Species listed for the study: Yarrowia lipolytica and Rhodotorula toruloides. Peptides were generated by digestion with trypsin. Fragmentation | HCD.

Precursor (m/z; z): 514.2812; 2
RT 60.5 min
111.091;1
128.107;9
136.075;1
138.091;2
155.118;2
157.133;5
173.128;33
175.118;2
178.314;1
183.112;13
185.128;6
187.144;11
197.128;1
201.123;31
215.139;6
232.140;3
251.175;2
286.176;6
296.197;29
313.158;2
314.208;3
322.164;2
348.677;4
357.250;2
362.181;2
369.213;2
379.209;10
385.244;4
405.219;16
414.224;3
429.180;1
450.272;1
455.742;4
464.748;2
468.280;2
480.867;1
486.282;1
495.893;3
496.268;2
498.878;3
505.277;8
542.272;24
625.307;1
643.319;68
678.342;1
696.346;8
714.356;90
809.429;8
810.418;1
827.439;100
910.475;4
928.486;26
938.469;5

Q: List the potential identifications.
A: VTLATYFGR
Match probability: 0.99
Not ruled out: none

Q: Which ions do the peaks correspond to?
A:
y1 175.118
y2 232.140
y3 379.209
y4 542.272
y5 643.319
y5 2+ 322.164
y6 714.356
y7 827.439
y7 2+ 414.224
y8 928.486
y8 2+ 464.748
b2 201.123
b3 314.208
b4 385.244
y3-NH3 362.181
y5-H2O 625.307
y5-H2O 2+ 313.158
y6-H2O 696.346
y6-H2O 2+ 348.677
y7-H2O 809.429
y7-NH3 810.418
y7-H2O 2+ 405.219
y8-H2O 910.475
y8-H2O 2+ 455.742
b2-H2O 183.112
b3-H2O 296.197
b5-H2O 468.280
a2 173.128
a4 357.250
precursor-H2O 2+ 505.277
internal-LA-CO 157.133
internal-LA 185.128
internal-TL-CO 187.144
internal-TL-H2O 197.128
internal-TL 215.139
internal-TLA 286.176
immonium Y 136.075